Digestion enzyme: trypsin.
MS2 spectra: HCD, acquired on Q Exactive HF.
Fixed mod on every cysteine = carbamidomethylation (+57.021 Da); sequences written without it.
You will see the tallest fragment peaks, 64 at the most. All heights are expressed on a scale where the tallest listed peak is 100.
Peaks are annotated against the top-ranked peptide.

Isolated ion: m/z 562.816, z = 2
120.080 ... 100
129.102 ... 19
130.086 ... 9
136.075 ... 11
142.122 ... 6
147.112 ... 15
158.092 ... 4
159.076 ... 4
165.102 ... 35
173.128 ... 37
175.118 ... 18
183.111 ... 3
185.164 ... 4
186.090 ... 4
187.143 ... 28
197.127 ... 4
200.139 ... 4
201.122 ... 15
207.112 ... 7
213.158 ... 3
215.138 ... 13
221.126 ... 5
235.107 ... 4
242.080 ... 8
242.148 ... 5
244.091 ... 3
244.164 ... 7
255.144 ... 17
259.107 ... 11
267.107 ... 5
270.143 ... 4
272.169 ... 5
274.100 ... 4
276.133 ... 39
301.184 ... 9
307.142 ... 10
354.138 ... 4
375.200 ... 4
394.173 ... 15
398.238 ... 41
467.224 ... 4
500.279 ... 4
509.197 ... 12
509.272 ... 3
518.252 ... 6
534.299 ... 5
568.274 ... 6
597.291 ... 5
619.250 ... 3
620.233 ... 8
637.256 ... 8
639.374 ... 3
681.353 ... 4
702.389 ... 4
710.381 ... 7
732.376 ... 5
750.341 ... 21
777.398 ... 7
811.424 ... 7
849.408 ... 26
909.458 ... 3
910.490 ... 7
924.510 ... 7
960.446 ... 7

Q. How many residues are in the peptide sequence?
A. It contains 11 residues.

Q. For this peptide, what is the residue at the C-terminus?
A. Lysine (K)

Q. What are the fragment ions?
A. y1 (147.112), y3 (301.184), y4 (398.238), y6 (639.374), y9 (910.490), b2 (215.138), y1-18 (129.102), y1-17 (130.086), y5-17 (509.272), b2-18 (197.127), a2 (187.143), a3 (244.164), int(TGD) (274.100)

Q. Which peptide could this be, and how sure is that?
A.
1. LTGDVLQPPGK (high)
Probably co-isolated: FQVLQDSCK (2+), giving b2 (276.133), y2 (307.142), b3 (375.200), y3 (394.173), y4 (509.197), y5 (637.256), y6 (750.341), y7 (849.408)